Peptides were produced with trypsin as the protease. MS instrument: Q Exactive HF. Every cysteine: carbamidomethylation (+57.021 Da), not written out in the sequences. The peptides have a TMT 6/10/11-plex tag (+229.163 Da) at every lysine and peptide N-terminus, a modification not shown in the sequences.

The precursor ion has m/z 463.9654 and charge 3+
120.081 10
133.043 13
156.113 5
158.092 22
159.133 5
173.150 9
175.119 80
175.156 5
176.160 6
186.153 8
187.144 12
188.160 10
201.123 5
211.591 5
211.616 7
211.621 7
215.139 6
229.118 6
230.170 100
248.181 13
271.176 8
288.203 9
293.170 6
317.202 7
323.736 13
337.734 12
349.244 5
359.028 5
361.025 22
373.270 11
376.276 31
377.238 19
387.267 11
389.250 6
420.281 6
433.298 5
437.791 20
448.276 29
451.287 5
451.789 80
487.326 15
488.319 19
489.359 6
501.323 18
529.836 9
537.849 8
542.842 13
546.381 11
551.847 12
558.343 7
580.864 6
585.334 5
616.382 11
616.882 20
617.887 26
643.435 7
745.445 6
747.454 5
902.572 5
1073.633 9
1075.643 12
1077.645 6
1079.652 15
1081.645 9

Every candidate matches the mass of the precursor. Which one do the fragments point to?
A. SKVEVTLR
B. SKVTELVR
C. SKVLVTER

A
Ion matches (b and y): 11 for A, 5 for B and 4 for C.

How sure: 0.99
Fragment matches: 158.092 -> y1-NH3 | 175.119 -> y1 | 230.170 -> tag ion | 271.176 -> y2-NH3 | 288.203 -> y2 | 317.202 -> b1 | 337.734 -> b2^2+ | 387.267 -> b3^2+ | 389.250 -> y3 | 451.789 -> b4^2+ | 488.319 -> y4 | 501.323 -> b5^2+ | 542.842 -> b6-H2O^2+ | 551.847 -> b6^2+ | 902.572 -> b4